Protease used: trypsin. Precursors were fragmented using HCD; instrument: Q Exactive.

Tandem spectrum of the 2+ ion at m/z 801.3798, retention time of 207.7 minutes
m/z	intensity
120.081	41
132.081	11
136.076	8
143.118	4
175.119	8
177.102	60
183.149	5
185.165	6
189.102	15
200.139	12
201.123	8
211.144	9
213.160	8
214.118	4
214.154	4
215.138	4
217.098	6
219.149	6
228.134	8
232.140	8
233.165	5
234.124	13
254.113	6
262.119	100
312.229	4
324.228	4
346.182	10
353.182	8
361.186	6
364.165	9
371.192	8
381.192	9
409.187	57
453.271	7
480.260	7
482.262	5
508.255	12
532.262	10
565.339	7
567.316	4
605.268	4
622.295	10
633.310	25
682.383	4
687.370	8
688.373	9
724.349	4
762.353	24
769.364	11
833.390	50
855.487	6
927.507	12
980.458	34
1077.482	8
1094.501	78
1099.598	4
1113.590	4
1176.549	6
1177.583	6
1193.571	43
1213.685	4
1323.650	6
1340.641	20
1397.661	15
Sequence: (cam)-FGFVNFAETWNGR - 0.90
Elemental formula: C75H100N20O20; Monoisotopic mass: 1600.7423 Da; Precursor error: +1.7 ppm; Observed mass: 1600.745 Da; Order not fixed by the main ion series: none
Peak assignments: 262.119 -> b2 | 1094.501 -> y9 | 177.102 -> a1 | 409.187 -> b3 | 833.390 -> y7 | 1193.571 -> y10 | 120.081 -> imm(F) | 980.458 -> y8 | 633.310 -> y5 | 762.353 -> y6 | 1340.641 -> y11 | 1397.661 -> y12 | 234.124 -> a2 | 508.255 -> b4 | 769.364 -> b6 | 532.262 -> y4 | 622.295 -> b5 | 346.182 -> y3 | 381.192 -> a3 | 175.119 -> y1 | 232.140 -> y2 | 1077.482 -> y9-NH3 | 480.260 -> a4 | 361.186 -> internal-FVN | 1176.549 -> y10-NH3 | 605.268 -> b5-NH3 | 214.118 -> internal-VN